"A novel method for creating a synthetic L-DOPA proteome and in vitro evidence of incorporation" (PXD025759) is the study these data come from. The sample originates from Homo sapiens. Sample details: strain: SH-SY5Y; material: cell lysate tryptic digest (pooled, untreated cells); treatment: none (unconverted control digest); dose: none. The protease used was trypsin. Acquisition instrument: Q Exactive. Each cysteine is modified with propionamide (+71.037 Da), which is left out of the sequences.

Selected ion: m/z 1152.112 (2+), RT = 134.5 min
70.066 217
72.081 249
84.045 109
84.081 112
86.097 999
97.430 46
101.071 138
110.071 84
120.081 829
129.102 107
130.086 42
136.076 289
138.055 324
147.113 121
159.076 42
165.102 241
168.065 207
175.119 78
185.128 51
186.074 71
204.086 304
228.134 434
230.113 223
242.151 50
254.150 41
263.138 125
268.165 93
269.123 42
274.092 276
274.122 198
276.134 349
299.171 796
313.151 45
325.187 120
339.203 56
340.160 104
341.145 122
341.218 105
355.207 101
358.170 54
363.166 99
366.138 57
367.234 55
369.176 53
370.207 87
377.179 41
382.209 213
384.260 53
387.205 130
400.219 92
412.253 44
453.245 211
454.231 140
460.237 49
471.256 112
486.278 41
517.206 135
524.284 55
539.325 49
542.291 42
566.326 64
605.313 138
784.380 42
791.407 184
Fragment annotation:
mz,ion
86.097,imm. L/I
299.171,b3
228.134,b2
72.081,imm. V
230.113,int. AAS
791.407,y7
605.313,y5
147.113,y1
84.081,imm. K-NH3
84.045,imm. E-H2O
129.102,y1-H2O
400.219,int. NALT
566.326,b6-H2O
384.260,a4
412.253,b4
130.086,y1-NH3
Putative peptide: INALTAASEAACLIVSVDETIK 90%
Elemental formula: C99H171N25O35S; Theoretical neutral mass: 2302.2090 Da; Matched intensity: 37%; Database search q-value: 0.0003; Measured neutral mass: 2302.209 Da; Order not fixed by the main ion series: I1-N2, T5-V15, S16-V17, D18-I21